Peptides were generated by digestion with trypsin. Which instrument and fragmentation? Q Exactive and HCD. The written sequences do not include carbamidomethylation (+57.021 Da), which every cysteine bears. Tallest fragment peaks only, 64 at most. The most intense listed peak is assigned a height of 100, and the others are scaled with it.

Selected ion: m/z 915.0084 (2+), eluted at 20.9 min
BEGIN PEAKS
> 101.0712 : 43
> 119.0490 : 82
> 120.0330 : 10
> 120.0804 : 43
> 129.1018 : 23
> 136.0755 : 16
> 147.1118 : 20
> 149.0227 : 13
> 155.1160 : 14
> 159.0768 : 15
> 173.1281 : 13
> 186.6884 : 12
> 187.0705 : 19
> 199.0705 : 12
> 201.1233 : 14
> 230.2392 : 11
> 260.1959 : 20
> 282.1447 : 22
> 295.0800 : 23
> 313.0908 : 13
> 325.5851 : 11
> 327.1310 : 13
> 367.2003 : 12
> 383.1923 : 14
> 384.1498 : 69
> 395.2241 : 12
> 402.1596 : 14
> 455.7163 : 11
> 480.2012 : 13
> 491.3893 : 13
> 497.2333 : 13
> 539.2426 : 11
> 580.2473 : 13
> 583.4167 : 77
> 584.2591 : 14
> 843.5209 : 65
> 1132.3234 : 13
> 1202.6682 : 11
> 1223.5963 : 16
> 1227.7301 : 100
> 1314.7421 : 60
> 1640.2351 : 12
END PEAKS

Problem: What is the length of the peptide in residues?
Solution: 17 residues.

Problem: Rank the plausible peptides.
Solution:
- DAQSLSPSSLPYPLILK | 0.99

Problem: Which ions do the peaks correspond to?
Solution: 101.0712 imm. Q, 129.1018 y1-H2O, 136.0755 imm. Y, 147.1118 y1, 159.0768 a2, 173.1281 SL-CO internal, 187.0705 b2, 201.1233 SL internal, 260.1959 y2, 384.1498 b4-H2O, 402.1596 b4, 497.2333 b5-H2O, 583.4167 y5, 584.2591 b6-H2O, 843.5209 y7, 1227.7301 y11

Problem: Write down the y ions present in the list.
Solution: y1, y2, y5, y7 and y11.

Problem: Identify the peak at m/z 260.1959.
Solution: m/z 260.1959, ion y2, the last 2 residues (LK), charge 1+.

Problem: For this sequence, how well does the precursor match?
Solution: The theoretical value, m/z 915.0064, yields a relative error of +2.2 ppm.

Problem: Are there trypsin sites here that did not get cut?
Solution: No, none.